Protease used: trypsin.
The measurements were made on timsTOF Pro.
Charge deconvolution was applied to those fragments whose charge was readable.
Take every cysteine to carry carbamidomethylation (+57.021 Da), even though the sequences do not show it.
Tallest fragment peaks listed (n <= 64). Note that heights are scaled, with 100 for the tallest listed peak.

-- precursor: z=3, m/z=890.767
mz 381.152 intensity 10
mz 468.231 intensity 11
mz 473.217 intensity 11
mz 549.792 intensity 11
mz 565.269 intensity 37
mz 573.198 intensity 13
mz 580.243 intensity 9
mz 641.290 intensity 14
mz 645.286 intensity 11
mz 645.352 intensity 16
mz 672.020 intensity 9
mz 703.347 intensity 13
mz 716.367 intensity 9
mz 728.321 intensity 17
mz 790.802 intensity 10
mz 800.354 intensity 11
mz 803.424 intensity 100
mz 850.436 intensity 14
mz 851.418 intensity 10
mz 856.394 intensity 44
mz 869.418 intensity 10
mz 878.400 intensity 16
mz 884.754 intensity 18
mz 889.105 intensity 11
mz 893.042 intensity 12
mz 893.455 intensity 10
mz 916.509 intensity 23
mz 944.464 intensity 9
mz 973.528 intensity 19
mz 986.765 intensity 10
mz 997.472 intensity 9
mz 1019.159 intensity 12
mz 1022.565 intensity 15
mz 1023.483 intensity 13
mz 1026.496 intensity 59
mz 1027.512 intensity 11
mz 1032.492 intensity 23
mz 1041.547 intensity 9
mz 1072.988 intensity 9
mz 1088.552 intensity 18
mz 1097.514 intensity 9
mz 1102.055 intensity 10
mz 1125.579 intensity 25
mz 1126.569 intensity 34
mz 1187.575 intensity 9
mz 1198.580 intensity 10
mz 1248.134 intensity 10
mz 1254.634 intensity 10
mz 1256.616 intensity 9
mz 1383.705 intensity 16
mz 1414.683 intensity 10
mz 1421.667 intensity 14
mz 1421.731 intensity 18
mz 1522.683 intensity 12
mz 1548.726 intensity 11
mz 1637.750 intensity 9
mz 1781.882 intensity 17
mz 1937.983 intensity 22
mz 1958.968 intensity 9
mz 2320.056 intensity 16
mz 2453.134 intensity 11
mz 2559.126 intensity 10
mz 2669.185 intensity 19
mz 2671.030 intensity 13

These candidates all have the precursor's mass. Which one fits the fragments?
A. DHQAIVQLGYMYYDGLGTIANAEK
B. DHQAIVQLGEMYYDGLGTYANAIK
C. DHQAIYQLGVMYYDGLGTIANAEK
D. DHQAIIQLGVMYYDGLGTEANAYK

C fits best. Looking at matched b and y ions, we get 10 for A, 3 for B, 13 for C and 2 for D.

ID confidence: 99%
Assigned peaks:
  381.152 b3
  565.269 b5
  573.198 int. MYYD
  645.352 y6
  803.424 y8
  851.418 y16++
  856.394 b7
  884.754 precursor-H2O+++
  916.509 y9
  973.528 y10
  1026.496 b9
  1088.552 y11
  1125.579 b10
  1256.616 b11
  1414.683 y13